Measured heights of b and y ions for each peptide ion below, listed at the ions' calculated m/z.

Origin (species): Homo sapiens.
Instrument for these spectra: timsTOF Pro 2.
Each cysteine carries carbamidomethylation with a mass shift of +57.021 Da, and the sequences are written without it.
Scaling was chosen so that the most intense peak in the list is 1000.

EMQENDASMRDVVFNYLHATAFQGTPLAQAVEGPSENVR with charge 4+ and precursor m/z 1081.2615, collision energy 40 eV
351.182=415 <y6^2>
388.230=561 <y3>
517.273=122 <y4>
604.305=256 <y5>
628.815=1000 <y12^2>
632.234=134 <b5>
701.358=634 <y6>
733.884=171 <y14^2>
758.379=317 <y7>
812.918=427 <y16^2>
887.422=500 <y8>
965.409=293 <b16^2>
986.490=134 <y9>
1057.527=476 <y10>
1090.480=171 <b18^2>
1125.999=122 <b19^2>
1185.586=183 <y11>
1256.623=683 <y12>
1285.576=378 <b22^2>
1349.605=768 <b23^2>
1369.707=476 <y13>
1378.116=598 <b24^2>
1428.639=500 <b25^2>
1466.760=256 <y14>
1633.256=122 <b29^2>

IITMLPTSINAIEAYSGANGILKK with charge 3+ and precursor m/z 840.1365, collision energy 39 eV
328.223=893 <b3>
459.264=1000 <b4>
558.397=274 <y5>
572.348=428 <b5>
669.400=345 <b6>
672.440=322 <y6>
925.505=262 <y18^2>
974.031=631 <y19^2>
1030.573=393 <y20^2>
1250.674=131 <y12>

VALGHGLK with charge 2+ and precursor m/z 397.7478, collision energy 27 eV
317.218=188 <y3>
454.277=495 <y4>
478.277=464 <b5>
511.299=1000 <y5>
624.383=719 <y6>
695.420=276 <y7>

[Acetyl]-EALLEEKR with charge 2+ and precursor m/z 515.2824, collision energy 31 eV
303.214=382 <y2>
356.182=209 <b3>
432.257=836 <y3>
561.299=782 <y4>
674.383=1000 <y5>
855.446=255 <b7>
858.504=591 <y7>

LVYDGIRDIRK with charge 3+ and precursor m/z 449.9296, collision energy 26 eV
344.217=274 <y5^2>
416.298=234 <y3>
429.269=223 <y7^2>
568.315=1000 <y9^2>
617.849=320 <y10^2>

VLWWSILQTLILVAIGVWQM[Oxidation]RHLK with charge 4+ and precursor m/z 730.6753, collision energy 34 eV
213.160=127 <b2>
260.197=329 <y2>
399.239=570 <b3>
585.318=583 <b4>
585.814=1000 <y9^2>
642.356=266 <y10^2>
672.350=607 <b5>
677.874=861 <y11^2>
727.408=696 <y12^2>
783.951=392 <y13^2>
785.434=139 <b6>
828.451=253 <y6>
840.493=696 <y14^2>
898.519=380 <b7>
947.558=544 <y16^2>
1011.588=532 <y17^2>
1014.530=127 <y7>
1026.577=430 <b8>
1068.130=975 <y18^2>
1127.625=506 <b9>
1168.188=418 <y20^2>
1170.620=354 <y9>
1283.704=152 <y10>
1353.793=380 <b11>
1354.741=139 <y11>
1453.810=354 <y12>

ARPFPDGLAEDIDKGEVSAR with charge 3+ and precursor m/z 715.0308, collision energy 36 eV
333.188=107 <y3>
371.188=263 <b7^2>
373.711=340 <y7^2>
427.730=195 <b8^2>
431.225=218 <y8^2>
432.257=710 <y4>
463.248=164 <b9^2>
472.267=50 <b4>
487.767=302 <y9^2>
527.769=240 <b10^2>
545.280=225 <y10^2>
561.299=313 <y5>
585.283=313 <b11^2>
609.802=115 <y11^2>
618.321=1000 <y6>
645.320=168 <y12^2>
684.346=282 <b6>
699.338=50 <b13^2>
701.862=88 <y13^2>
730.373=160 <y14^2>
741.368=248 <b7>
746.416=172 <y7>
763.386=103 <b14^2>
787.886=172 <y15^2>
791.897=42 <b15^2>
836.413=198 <y16^2>
854.452=260 <b8>
856.418=191 <b16^2>
861.442=237 <y8>
909.947=50 <y17^2>
925.489=99 <b9>
958.473=130 <y18^2>
974.527=80 <y9>
1036.524=206 <y19^2>
1054.532=141 <b10>
1089.553=95 <y10>
1169.559=523 <b11>
1218.596=38 <y11>
1282.643=46 <b12>
1289.633=38 <y12>
1397.670=126 <b13>

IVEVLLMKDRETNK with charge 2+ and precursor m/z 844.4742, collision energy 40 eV
261.156=519 <y2>
342.202=1000 <b3>
362.203=444 <y3>
441.271=778 <b4>
491.246=741 <y4>
554.355=574 <b5>
647.347=444 <y5>
667.439=778 <b6>
762.374=389 <y6>
890.469=648 <y7>
1021.510=407 <y8>
1134.594=722 <y9>
1247.678=500 <y10>
1346.746=407 <y11>
1475.789=185 <y12>

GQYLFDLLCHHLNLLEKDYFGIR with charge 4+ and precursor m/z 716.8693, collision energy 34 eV
349.151=414 <b3>
449.743=743 <y7^2>
462.235=586 <b4>
492.293=300 <y4>
624.298=371 <b10^2>
627.348=343 <y10^2>
655.356=443 <y5>
684.370=157 <y11^2>
749.369=443 <b12^2>
770.383=657 <y6>
809.441=628 <y13^2>
837.414=400 <b7>
898.478=557 <y7>
957.986=614 <y15^2>
1014.528=700 <y16^2>
1027.521=543 <y8>
1071.070=614 <y17^2>
1128.583=286 <y18^2>
1140.605=771 <y9>
1202.118=1000 <y19^2>
1367.732=314 <y11>
1480.816=143 <y12>

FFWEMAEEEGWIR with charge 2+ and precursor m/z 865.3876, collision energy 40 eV
288.203=828 <y2>
295.144=440 <b2>
474.282=422 <y3>
481.223=1000 <b3>
531.304=604 <y4>
610.266=638 <b4>
660.346=474 <y5>
741.307=86 <b5>
789.389=621 <y6>
812.344=681 <b6>
918.432=586 <y7>
941.386=86 <b7>
989.469=724 <y8>
1120.509=681 <y9>
1249.552=629 <y10>
1256.493=86 <b10>
1435.631=396 <y11>

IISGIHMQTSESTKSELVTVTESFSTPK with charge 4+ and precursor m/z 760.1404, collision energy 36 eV
345.213=310 <y3>
371.229=352 <b4>
432.245=169 <y4>
448.722=366 <y8^2>
484.313=521 <b5>
498.256=310 <y9^2>
579.314=183 <y5>
621.372=183 <b6>
666.346=1000 <y6>
795.388=352 <y7>
865.425=183 <b16^2>
880.471=648 <b8>
896.436=803 <y8>
921.967=803 <b17^2>
971.501=591 <b18^2>
995.504=141 <y9>
1022.025=310 <b19^2>
1071.559=141 <b20^2>
1079.542=366 <y20^2>
1096.552=423 <y10>
1195.620=169 <y11>